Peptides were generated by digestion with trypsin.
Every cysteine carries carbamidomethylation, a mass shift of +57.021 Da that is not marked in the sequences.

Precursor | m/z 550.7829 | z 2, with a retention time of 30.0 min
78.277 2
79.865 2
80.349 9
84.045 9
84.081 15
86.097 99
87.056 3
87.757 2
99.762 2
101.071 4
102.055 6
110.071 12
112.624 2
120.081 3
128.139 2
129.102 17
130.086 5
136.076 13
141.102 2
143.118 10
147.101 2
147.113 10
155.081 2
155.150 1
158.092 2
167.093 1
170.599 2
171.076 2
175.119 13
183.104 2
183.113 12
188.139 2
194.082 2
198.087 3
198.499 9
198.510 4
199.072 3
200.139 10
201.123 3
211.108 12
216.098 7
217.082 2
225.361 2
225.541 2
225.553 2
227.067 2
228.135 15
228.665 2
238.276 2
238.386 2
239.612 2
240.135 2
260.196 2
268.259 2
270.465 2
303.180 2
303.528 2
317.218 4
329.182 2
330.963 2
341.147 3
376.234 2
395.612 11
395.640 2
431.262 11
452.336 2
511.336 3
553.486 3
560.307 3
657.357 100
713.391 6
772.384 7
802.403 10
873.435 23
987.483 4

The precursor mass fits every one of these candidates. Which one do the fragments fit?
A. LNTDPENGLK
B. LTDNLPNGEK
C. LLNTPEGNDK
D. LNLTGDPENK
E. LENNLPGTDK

A: LNTDPENGLK. b and y ions with a match: 11 for A, 4 for B, 2 for C, 4 for D and 2 for E.

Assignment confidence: firm, 99%
Labelled peaks: 657.357: y6+, 86.097: imm(L/I), 873.435: y8+, 129.102: y1-H2O+, 228.135: b2+, 84.081: imm(K-NH3), 211.108: b2-NH3+, 431.262: y4+, 147.113: y1+, 200.139: a2+, 84.045: imm(E-H2O), 772.384: y7+, 216.098: internal NT, 102.055: imm(E), 130.086: y1-NH3+, 987.483: y9+, 317.218: y3+, 341.147: internal PEN, 87.056: imm(N), 198.087: internal NT-H2O, 560.307: y5+, 199.072: internal TD-H2O, 260.196: y2+, 329.182: b3+, 217.082: internal TD